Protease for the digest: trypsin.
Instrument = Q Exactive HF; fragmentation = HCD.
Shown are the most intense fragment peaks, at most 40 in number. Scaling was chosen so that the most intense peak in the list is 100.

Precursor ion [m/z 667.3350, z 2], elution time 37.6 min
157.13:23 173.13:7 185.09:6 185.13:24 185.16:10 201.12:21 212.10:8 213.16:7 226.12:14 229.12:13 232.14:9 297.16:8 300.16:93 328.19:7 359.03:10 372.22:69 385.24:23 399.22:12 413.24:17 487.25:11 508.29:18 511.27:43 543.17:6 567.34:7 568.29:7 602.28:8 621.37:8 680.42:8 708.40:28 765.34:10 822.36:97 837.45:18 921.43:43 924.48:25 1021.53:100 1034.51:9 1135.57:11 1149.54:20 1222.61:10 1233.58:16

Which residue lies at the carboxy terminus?
It is lysine (K).

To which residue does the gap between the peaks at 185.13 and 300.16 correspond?
The peaks are 115.03 apart, matching aspartate (D) with residue mass 115.03.

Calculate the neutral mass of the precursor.
Evaluating 2 × (m/z − 1.00728) gives 1332.655 Da.

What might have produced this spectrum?
LADLVGYDDPQK, 0.99

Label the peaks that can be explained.
157.13 → a2
185.13 → b2
185.16 → internal LV-CO
201.12 → internal DL-CO
213.16 → internal LV
226.12 → internal PQ
229.12 → internal DL
300.16 → b3
328.19 → internal DLV
372.22 → y3
385.24 → a4
399.22 → internal ADLV
413.24 → b4
487.25 → y4
602.28 → y5
765.34 → y6
822.36 → y7
921.43 → y8
1034.51 → y9
1149.54 → y10

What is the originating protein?
Slr0930 protein (slr0930, Q55502), residues 207 to 218.

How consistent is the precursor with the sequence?
Theory gives m/z 667.3353; the error is then -0.5 ppm.